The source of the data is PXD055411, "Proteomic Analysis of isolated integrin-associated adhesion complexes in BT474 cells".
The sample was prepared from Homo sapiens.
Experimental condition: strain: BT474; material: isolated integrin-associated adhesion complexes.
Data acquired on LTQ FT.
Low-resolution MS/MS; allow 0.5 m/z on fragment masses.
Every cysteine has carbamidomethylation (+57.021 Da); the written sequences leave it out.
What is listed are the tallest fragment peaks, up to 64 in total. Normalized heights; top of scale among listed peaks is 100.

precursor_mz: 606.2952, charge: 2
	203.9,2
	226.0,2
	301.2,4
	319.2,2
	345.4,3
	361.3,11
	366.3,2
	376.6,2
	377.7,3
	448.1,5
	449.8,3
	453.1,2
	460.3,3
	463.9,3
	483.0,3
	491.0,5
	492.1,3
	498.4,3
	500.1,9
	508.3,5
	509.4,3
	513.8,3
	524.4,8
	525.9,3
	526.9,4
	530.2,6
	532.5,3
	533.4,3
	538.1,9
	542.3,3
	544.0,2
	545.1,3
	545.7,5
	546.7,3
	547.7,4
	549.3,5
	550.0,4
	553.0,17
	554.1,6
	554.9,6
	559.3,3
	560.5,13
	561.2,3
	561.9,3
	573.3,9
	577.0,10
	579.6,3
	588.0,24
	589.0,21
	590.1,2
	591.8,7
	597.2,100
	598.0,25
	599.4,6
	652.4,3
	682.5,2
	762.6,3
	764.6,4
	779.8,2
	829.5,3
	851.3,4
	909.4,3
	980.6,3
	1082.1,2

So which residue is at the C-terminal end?
R, that is, arginine.

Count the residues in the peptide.
10 amino acid residues.

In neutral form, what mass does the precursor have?
1210.576 Da, i.e. (m/z − 1.00728) × 2.

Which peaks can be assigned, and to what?
mz,ion
361.3,y(3) +GER
508.3,y(4) +F
652.4,y(5) +K[Oxidation]
980.6,y(8) +SLQ
319.2,b(3) +CAS
560.5,b(5) +LQ
762.6,y(6)-H2O
301.2,b(3)-H2O
542.3,b(5)-H2O
597.2,p-H2O++

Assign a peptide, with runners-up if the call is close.
CASLQK[Oxidation]FGER (confidence 0.95)

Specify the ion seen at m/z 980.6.
The annotation at m/z 980.6 is y(8), which stands for the last 8 residues (SLQKFGER), charge 1+.

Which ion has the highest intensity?
The peak at m/z 597.2 is assigned to p-H2O++, which represents the whole peptide after loss of water.